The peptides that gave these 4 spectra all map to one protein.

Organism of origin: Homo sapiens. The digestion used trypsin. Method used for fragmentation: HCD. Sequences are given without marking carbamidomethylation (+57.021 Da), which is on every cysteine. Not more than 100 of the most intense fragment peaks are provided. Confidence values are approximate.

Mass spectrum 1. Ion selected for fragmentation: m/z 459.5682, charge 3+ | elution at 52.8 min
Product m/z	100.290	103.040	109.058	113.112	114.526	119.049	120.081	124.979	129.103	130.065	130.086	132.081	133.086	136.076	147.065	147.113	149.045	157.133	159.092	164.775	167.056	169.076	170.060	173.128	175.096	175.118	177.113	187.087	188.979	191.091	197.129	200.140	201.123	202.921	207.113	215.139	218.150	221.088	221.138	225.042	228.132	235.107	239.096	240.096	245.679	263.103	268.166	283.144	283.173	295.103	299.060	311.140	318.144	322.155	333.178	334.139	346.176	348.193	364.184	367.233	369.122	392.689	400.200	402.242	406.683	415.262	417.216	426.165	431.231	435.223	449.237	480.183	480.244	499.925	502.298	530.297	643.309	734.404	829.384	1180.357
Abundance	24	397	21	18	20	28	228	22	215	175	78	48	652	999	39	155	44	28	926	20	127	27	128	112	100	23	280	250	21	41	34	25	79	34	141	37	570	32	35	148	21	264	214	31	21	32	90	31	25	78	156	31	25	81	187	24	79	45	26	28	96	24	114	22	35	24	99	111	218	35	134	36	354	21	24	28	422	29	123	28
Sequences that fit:
1) YAITVWYFDAK [very high]
Fragment matches: immonium Y = 136.076; immonium W = 159.092; y2 = 218.150; y5 = 643.309; y4 = 480.244; b2 = 235.107; immonium F = 120.081; b4-H2O = 431.231; y1-H2O = 129.103; y3 = 333.178; y1 = 147.113; a2 = 207.113; b4 = 449.237; y6 = 829.384; internal YFD = 426.165; y5^2 = 322.155; y2-NH3 = 201.123; y1-NH3 = 130.086; b3 = 348.193; internal IT = 215.139; y6-NH3^2 = 406.683; internal IT-H2O = 197.129; internal FD = 263.103; internal YF = 311.140; internal YF-CO = 283.144; b5-H2O = 530.297; y2-H2O = 200.140; internal FDA = 334.139

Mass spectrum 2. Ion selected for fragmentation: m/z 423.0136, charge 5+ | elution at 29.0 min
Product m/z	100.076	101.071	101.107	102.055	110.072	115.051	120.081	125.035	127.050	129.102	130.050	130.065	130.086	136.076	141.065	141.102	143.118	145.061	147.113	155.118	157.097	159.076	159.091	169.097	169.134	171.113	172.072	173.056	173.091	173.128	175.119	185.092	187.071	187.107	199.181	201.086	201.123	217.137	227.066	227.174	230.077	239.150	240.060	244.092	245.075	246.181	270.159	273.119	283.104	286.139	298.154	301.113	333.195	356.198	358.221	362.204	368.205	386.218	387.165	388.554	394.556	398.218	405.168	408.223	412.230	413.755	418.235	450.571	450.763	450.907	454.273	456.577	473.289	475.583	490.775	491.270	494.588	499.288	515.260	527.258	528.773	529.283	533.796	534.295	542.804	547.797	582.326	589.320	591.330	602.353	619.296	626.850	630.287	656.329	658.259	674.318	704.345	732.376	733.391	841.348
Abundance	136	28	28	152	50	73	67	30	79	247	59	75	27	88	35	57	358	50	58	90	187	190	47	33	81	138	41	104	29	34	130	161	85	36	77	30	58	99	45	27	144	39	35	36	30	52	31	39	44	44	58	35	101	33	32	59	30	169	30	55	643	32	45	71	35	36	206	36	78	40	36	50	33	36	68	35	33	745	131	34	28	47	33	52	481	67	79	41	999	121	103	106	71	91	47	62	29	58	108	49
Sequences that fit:
1) KWAEDGGDAPSPSKRPWAR [very high]
Fragment matches: y10^2 = 591.330; y8^2 = 499.288; y10^3 = 394.556; y9^2 = 542.804; y11^3 = 418.235; internal DA-CO = 159.076; internal PS-CO = 157.097; b3 = 386.218; internal PS = 185.092; immonium E = 102.055; internal DGG = 230.077; b4 = 515.260; y1 = 175.119; y11^2 = 626.850; internal DG = 173.056; y8^3 = 333.195; internal DA = 187.071; y10-H2O^2 = 582.326; y7^2 = 450.763; internal GG = 115.051; b5 = 630.287; y8-NH3^2 = 490.775; y9^3 = 362.204; y14-H2O^2 = 732.376; b2-NH3 = 298.154; internal AP-CO = 141.102; y9-NH3^2 = 534.295; y12^3 = 456.577; internal DG-CO = 145.061; b8-H2O = 841.348; y4 = 529.283; immonium W = 159.091; internal ED-H2O = 227.066; y13^3 = 475.583; internal GDA = 244.092; internal GGDA = 301.113; y14^3 = 494.588; y9-H2O^2 = 533.796; internal AP = 169.097; a3 = 358.221; internal ED = 245.075; b3-H2O = 368.205; internal WAE = 387.165; internal AE = 201.086; internal AE-CO = 173.091; a1 = 101.107

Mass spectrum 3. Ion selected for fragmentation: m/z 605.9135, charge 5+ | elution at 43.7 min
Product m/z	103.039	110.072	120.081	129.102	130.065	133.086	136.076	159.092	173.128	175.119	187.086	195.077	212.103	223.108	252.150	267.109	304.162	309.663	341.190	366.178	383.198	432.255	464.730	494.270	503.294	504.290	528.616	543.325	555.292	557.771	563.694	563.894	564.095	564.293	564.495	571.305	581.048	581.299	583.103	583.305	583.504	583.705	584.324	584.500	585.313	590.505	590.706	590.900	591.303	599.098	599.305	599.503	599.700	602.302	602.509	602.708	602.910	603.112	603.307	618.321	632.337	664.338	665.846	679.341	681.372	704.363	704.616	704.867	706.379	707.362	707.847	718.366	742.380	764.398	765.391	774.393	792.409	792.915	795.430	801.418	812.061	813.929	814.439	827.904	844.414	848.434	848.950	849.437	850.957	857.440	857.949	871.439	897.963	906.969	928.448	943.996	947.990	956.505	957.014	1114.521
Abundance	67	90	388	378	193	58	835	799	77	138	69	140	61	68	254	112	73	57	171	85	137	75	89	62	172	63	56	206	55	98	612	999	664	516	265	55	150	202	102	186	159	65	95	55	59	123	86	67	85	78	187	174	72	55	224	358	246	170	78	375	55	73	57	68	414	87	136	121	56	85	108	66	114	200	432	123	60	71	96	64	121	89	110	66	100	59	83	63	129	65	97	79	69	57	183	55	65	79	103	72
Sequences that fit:
1) NPHEVKPAYATRYAITVWYFDAKER [very high]
Fragment matches: y23^5 iso1 = 563.894; immonium Y = 136.076; immonium W = 159.092; y23^5 iso2 = 564.095; y23^5 = 563.694; y23^5 iso3 = 564.293; y6 = 765.391; immonium F = 120.081; y5 = 618.321; p-NH3^5 iso1 = 602.708; y4^2 = 252.150; p-NH3^5 iso2 = 602.910; p-NH3^5 = 602.509; b13^2 = 764.398; y24^5 iso1 = 583.305; y7 = 928.448; y4 = 503.294; p-NH3^5 iso3 = 603.112; y24^5 iso2 = 583.504; b2-NH3 = 195.077; y1 = 175.119; y6^2 = 383.198; y19^3 = 774.393; b17^2 iso1 = 957.014; y24^5 = 583.103; y8^2 = 557.771; immonium H = 110.072; y7^2 = 464.730; internal HEV = 366.178; b17^2 = 956.505; y3 = 432.255; y2 = 304.162; y8 = 1114.521; b16-H2O^2 = 897.963; y17^3 = 718.366; y24^5 iso3 = 583.705; b17-NH3^2 = 947.990; internal RYAI = 504.290; internal HEVK = 494.270; b2 = 212.103; y5^2 = 309.663; b16^2 = 906.969; p-H2O^5 = 602.302; b15^3 = 571.305

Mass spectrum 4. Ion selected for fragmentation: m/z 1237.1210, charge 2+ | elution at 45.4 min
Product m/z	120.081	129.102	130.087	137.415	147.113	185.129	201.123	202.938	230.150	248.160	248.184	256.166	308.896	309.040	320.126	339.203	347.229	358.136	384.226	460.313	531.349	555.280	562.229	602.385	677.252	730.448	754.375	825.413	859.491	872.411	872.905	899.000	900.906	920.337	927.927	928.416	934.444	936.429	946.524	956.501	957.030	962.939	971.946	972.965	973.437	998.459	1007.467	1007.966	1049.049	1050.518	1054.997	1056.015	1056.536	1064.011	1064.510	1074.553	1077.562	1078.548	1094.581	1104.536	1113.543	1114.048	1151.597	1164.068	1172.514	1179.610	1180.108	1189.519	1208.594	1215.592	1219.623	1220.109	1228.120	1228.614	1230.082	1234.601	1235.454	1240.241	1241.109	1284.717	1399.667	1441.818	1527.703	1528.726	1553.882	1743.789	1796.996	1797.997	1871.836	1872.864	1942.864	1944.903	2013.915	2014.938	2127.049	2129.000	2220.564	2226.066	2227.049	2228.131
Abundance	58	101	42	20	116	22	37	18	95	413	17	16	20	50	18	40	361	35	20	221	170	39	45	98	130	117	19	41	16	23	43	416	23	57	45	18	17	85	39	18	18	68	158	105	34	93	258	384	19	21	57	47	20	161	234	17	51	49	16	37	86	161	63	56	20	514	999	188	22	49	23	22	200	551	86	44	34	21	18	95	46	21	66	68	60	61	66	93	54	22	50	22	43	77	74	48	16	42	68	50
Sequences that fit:
1) DGFGGQDGGELRPLQSEGAAALVTK [very high]
Fragment matches: y24^2 iso1 = 1180.108; p-NH3^2 = 1228.614; y24^2 = 1179.610; y18^2 = 899.000; y2 = 248.160; b21^2 iso1 = 1007.966; y3 = 347.229; b21^2 = 1007.467; b22^2 iso1 = 1064.510; y4 = 460.313; p-H2O^2 = 1228.120; b12 = 1189.519; y5 = 531.349; b23^2 iso1 = 1114.048; b22^2 = 1064.011; b20^2 = 971.946; b7 = 677.252; y8 = 730.448; y1 = 147.113; y1-H2O = 129.102; y6 = 602.385; y2-H2O = 230.150; y13 = 1284.717; b21-H2O^2 = 998.459; y18 iso1 = 1797.997; b23^2 = 1113.543; b19^2 = 936.429; b20-H2O^2 = 962.939; b15 = 1527.703; y18 = 1796.996; b17 = 1743.789; y15 = 1553.882; immonium F = 120.081; b22-H2O^2 = 1054.997; b10 = 920.337; b24^2 = 1164.068; b19 = 1871.836; y22^2 = 1077.562; b20 = 1942.864; b14 = 1399.667; b19-NH3^2 = 927.927; b6 = 562.229; b21 = 2013.915; y1-NH3 = 130.087; b23 = 2226.066; internal PLQ = 339.203; internal PLQSE = 555.280; y10 = 946.524; b23-H2O^2 = 1104.536; internal VT = 201.123; internal GGQD = 358.136; b18^2 = 900.906; b17^2 = 872.411; internal AL = 185.129; b12-NH3 = 1172.514; y21^2 = 1049.049; b3 = 320.126; y19^2 = 956.501; internal AAL = 256.166; y9 = 859.491

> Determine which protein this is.
Prolyl hydroxylase EGLN2 (EGLN2, Q96KS0).

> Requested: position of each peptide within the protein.
DGFGGQDGGELRPLQSEGAAALVTK (78-102), KWAEDGGDAPSPSKRPWAR (120-138), NPHEVKPAYATRYAITVWYFDAKER (356-380), YAITVWYFDAK (368-378).

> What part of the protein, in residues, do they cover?
Covered residues: 69/407 (17%).